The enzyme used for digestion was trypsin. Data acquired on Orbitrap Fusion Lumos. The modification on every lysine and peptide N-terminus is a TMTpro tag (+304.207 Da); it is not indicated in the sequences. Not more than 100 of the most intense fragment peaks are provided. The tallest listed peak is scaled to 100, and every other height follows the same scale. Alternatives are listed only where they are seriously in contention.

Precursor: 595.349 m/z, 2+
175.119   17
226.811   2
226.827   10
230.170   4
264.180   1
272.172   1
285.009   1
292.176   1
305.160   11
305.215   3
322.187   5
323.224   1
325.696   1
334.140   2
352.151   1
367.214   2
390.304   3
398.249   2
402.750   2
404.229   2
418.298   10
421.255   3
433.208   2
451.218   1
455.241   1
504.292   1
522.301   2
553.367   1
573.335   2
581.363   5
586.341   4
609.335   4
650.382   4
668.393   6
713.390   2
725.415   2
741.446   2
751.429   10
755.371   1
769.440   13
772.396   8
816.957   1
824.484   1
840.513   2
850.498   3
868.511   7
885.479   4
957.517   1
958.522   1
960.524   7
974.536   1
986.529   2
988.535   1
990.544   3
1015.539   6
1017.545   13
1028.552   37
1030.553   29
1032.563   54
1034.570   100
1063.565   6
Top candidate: LYSTVFR
Conf.: 99%
Competing matches: none found
Mods: only the fixed ones | Elemental formula: C50[13C]7H89N11[15N]2O14 | Bonds covered: 6 of 6 | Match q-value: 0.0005 | Order taken from the database: none
Ion assignments: 175.119 = y1, 322.187 = y2, 421.255 = y3, 522.301 = y4, 609.335 = y5, 772.396 = y6, 418.298 = b1, 581.363 = b2, 668.393 = b3, 769.440 = b4, 868.511 = b5, 305.160 = y2-NH3, 404.229 = y3-NH3, 504.292 = y4-H2O, 755.371 = y6-NH3, 650.382 = b3-H2O, 751.429 = b4-H2O, 850.498 = b5-H2O, 390.304 = a1, 553.367 = a2, 741.446 = a4, 840.513 = a5, 586.341 = precursor-H2O²⁺, 334.140 = int. YST-H2O, 352.151 = int. YST, 451.218 = int. YSTV, 305.215 = intact tag